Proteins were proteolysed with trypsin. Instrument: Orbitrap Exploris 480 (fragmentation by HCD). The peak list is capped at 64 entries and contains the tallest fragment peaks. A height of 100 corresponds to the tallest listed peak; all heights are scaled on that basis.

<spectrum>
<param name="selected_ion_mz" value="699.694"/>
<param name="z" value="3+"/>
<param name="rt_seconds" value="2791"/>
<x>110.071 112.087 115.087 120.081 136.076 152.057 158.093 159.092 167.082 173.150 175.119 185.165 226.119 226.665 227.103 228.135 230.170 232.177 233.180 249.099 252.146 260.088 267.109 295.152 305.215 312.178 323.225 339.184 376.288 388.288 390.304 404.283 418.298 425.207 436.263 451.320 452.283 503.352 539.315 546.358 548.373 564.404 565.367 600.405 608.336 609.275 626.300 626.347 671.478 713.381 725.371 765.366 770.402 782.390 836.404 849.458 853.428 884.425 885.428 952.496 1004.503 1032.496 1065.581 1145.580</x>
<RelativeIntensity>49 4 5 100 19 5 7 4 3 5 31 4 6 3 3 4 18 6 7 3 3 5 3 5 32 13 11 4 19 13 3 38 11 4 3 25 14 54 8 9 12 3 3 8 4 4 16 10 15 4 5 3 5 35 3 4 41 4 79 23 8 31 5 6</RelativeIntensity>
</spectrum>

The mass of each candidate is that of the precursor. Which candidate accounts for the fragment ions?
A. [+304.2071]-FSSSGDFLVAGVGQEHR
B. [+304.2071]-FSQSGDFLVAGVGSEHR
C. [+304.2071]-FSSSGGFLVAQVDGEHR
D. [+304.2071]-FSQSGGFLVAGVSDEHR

Answer A: [+304.2071]-FSSSGDFLVAGVGQEHR. Ion types: b and y; matched: 16 for A, 4 for B, 7 for C and 4 for D.

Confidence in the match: confident
Ions assigned: 110.071: immonium H, 112.087: immonium R-NH3, 120.081: immonium F, 158.093: y(1)-NH3, 175.119: y(1), 228.135: VAG internal, 249.099: EH-H2O internal, 260.088: SGD internal, 267.109: EH internal, 295.152: y(2)-NH3, 305.215: intact tag, 312.178: y(2), 452.283: b(1), 539.315: b(2), 608.336: b(3)-H2O, 609.275: y(5)-NH3, 626.300: y(5), 626.347: b(3), 713.381: b(4), 725.371: y(6), 765.366: y(7)-NH3, 770.402: b(5), 782.390: y(7), 836.404: y(8)-NH3, 853.428: y(8), 885.428: b(6), 952.496: y(9), 1004.503: a(7), 1032.496: b(7), 1065.581: y(10), 1145.580: b(8)